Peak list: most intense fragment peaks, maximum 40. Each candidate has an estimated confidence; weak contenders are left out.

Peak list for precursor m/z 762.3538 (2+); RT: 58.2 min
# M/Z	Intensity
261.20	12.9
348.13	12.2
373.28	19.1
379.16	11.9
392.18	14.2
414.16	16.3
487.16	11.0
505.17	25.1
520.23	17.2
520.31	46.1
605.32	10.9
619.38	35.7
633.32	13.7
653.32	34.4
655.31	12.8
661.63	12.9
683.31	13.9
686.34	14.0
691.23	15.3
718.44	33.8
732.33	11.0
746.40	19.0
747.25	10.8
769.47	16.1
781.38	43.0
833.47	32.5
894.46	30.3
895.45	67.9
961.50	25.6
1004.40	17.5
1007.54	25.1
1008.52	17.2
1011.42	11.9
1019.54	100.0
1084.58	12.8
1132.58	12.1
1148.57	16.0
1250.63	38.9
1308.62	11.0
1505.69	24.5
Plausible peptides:
1. ASGC(cam)EGEDVVM(ox)LLK	firm
Monoisotopic mass: 1522.7007 Da
Mass error: -5.0 ppm
Cleavages seen: 9 of 13
Neutral mass: 1522.693 Da
Order taken from the database: A1-S2, G6-E7, L12-K14
Assigned peaks:
- y3, 373.28
- b5-H2O, 487.16
- b5, 505.17
- y4, 520.31
- y5, 619.38
- y12(2+), 683.31
- b7, 691.23
- y6, 718.44
- y7-CH4SO, 769.47
- y7, 833.47
- b10, 1004.40
- y9, 1019.54
- y10-CH4SO, 1084.58
- y10, 1148.57
- y11, 1308.62

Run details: Taxonomy: Bos taurus. The study follows proteome changes across preimplantation development of bovine embryos produced in vivo in superovulated, inseminated donor cows. Pools of embryos at successive stages (8-12 cell, morula, compact morula, blastocyst in these runs) were compared by label-free spectral counting, with pairwise comparisons between consecutive stages. Protease: trypsin. Recorded on timsTOF Pro.